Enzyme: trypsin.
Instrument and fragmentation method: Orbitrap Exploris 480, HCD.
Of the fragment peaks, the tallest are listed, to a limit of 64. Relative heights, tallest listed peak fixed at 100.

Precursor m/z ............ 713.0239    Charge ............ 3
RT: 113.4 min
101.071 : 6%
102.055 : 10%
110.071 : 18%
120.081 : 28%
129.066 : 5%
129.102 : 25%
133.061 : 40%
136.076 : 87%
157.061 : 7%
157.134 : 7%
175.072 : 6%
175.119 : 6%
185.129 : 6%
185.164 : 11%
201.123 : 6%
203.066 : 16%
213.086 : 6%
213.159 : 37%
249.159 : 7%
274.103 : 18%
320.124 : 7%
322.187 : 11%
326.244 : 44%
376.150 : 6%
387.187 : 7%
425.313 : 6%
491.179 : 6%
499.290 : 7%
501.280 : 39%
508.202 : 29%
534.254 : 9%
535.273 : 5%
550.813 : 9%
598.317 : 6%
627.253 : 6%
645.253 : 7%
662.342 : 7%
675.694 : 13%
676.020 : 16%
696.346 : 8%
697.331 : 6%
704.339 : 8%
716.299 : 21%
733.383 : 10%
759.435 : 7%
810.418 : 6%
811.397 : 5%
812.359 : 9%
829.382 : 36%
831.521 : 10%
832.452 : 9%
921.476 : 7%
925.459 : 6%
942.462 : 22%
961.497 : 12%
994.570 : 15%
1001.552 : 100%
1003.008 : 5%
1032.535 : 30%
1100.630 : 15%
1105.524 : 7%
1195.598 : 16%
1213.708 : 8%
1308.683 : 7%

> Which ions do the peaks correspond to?
133.061 is y1; 508.202 is y4; 716.299 is y6; 829.382 is y7; 942.462 is y8; 1105.524 is y9; 203.066 is b2; 274.103 is b3; 387.187 is b4; 534.254 is b5; 733.383 is b7; 832.452 is b8; 961.497 is b9; 1032.535 is b10; 1195.598 is b11; 1308.683 is b12; 921.476 is b17++; 1003.008 is b18++; 491.179 is y4-NH3; 627.253 is y5-H2O; 812.359 is y7-NH3; 175.072 is a2; 157.134 is int AL-CO; 185.129 is int AL; 213.086 is int PD; 322.187 is int LAH; 376.150 is int PDY; 102.055 is E immonium; 110.071 is H immonium; 120.081 is F immonium; 136.076 is Y immonium

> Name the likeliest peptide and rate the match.
SDALFKAVEAYLLAHPDYN, probability 99%